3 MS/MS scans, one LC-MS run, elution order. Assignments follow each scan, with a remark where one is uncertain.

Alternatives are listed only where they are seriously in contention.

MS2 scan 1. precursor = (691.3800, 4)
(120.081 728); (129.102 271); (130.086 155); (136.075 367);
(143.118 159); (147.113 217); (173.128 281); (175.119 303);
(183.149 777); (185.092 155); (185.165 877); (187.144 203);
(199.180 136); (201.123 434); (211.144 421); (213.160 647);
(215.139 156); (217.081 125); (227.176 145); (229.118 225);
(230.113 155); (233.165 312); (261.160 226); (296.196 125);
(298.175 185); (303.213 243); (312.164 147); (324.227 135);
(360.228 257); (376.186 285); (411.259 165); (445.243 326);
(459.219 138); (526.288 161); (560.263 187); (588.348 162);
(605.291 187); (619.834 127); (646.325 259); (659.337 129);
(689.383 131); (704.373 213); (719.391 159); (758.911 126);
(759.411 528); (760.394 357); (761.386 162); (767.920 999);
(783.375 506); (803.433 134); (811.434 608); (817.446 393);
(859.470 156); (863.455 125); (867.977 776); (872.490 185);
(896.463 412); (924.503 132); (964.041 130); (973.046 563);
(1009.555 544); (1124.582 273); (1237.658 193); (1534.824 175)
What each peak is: {"y1": 147.113, "y2": 303.213, "y5": 646.325, "y6": 759.411, "y7": 872.490, "y8": 1009.555, "y9": 1124.582, "y10": 1237.658, "y12^2": 719.391, "y13": 1534.824, "y13^2": 767.920, "y14^2": 811.434, "y15^2": 867.977, "y17^2": 973.046, "b2": 213.160, "b3": 360.228, "b6": 689.383, "b7": 817.446, "y1-H2O": 129.102, "y1-NH3": 130.086, "y13-H2O^2": 758.911, "y15-NH3^2": 859.470, "y17-H2O^2": 964.041, "a2": 185.165, "internal-LS-CO": 173.128, "internal-PI-CO": 183.149, "internal-SP": 185.092, "internal-IL-CO": 199.180, "internal-LS": 201.123, "internal-PI": 211.144, "internal-DT": 217.081, "internal-IL": 227.176, "internal-LD": 229.118, "internal-TQ": 230.113, "internal-FL-CO": 233.165, "internal-FL": 261.160, "internal-LSP": 298.175, "internal-PIL": 324.227, "internal-FLD": 376.186, "internal-PILS": 411.259, "internal-PSILD": 526.288, "immonium F": 120.081}
Rank 1: IVFLDTQPILSPSILDHLINNDRK selected as M+1 (0.50) or IVFLDTQ(deam)PILSPSILDHLINNDRK (0.35)

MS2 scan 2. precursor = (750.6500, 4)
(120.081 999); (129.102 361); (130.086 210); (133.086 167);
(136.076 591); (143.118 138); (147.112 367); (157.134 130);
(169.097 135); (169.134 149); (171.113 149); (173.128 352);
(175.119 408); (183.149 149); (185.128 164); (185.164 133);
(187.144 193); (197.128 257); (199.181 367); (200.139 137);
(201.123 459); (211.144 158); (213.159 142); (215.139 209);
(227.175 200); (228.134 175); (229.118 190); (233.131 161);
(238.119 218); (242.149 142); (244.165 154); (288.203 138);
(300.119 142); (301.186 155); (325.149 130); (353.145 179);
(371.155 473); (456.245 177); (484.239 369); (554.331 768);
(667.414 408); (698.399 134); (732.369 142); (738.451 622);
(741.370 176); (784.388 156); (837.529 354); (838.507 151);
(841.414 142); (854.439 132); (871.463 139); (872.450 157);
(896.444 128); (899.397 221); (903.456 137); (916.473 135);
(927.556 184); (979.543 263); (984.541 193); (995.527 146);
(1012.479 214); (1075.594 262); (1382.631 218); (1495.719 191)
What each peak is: {"y1": 147.112, "y2": 244.165, "y3": 301.186, "y6": 554.331, "y7": 667.414, "y8": 738.451, "b3": 300.119, "b4": 371.155, "b5": 484.239, "b13": 1382.631, "b14": 1495.719, "y1-H2O": 129.102, "y1-NH3": 130.086, "b4-H2O": 353.145, "a5": 456.245, "immonium Y": 136.076}
Rank 1: (pyro)-QTSAILQQHYGGDIPASVAELVALPGVGPK (0.90)

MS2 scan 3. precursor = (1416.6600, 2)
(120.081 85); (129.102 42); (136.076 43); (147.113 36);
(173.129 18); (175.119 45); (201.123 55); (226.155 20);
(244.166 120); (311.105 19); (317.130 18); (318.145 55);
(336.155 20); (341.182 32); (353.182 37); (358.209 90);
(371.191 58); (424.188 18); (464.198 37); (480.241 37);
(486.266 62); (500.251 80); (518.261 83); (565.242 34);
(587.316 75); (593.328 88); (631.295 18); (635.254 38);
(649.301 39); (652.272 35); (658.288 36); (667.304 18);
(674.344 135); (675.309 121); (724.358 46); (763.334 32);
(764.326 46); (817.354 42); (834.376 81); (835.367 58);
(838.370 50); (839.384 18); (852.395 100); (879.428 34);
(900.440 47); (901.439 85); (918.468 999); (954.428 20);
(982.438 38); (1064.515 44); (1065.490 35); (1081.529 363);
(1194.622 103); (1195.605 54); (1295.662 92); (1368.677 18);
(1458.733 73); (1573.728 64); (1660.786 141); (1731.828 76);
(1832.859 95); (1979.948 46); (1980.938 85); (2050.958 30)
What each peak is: {"y1": 147.113, "y2": 244.166, "y3": 358.209, "y4": 486.266, "y5": 587.316, "y6": 674.344, "y8": 918.468, "y9": 1081.529, "y10": 1194.622, "y11": 1295.662, "y12": 1458.733, "y13": 1573.728, "y14": 1660.786, "y15": 1731.828, "y16": 1832.859, "y17": 1979.948, "y18": 2050.958, "b2": 201.123, "b6": 667.304, "b8": 852.395, "y1-H2O": 129.102, "y2-H2O": 226.155, "y3-NH3": 341.182, "y8-H2O": 900.440, "y8-NH3": 901.439, "y9-NH3": 1064.515, "b4-H2O": 371.191, "b5-H2O": 518.261, "b6-H2O": 649.301, "b7-H2O": 763.334, "b7-NH3": 764.326, "b8-H2O": 834.376, "b8-NH3": 835.367, "b9-NH3": 982.438, "a2": 173.129, "internal-MNA": 317.130, "internal-STF-H2O": 318.145, "internal-STF": 336.155, "internal-FMNA": 464.198, "internal-PFSTQN": 675.309, "immonium F": 120.081, "immonium Y": 136.076, "y17+i": 1980.938}
Rank 1: SLSTFMNAFTASDYTLYPFSTQNPK selected as M+1 (0.90)

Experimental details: The material is from Homo sapiens. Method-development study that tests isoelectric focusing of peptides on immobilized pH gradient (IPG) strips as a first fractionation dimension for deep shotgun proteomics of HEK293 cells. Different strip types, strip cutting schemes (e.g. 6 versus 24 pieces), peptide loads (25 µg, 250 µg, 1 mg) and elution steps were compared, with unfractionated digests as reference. Conditions of this sample: run type: fraction series; strain: HEK293; material: cells; dose: 250 µg peptide; fraction: 04. The enzyme used for digestion was trypsin. MS/MS fragmentation: HCD.